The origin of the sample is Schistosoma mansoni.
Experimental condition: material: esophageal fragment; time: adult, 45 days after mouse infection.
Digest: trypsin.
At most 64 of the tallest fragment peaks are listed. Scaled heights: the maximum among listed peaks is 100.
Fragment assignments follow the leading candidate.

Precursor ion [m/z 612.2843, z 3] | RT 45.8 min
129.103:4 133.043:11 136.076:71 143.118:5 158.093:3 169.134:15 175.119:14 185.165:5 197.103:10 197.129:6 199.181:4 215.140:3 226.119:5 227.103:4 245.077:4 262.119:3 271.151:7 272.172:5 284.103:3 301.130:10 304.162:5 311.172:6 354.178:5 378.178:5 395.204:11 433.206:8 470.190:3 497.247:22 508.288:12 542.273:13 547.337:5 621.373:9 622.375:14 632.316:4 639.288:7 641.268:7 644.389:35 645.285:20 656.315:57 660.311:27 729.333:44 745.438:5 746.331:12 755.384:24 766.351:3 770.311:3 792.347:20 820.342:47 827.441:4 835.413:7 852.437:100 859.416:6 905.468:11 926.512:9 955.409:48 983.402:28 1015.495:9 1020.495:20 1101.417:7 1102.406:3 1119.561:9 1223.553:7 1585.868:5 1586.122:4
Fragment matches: y1 175.119, y3 395.204, y4 542.273, y5 656.315, y6 755.384, y7 852.437, y8 1015.495, b2 271.151, b4 497.247, b5 660.311, b6 820.342, b7 983.402, y1-NH3 158.093, y3-NH3 378.178, y5-NH3 639.288, y7-NH3 835.413, a5 632.316, a6 792.347, a7 955.409, int. PV-CO 169.134, int. PV 197.129, int. PE 227.103, int. NF 262.119, int. PVN 311.172, immonium C(cam) 133.043, immonium Y 136.076
Best match: (+57.02)-GRPEYC(+57.02)YPVNFYGR, probability 65%; none of these, probability 35%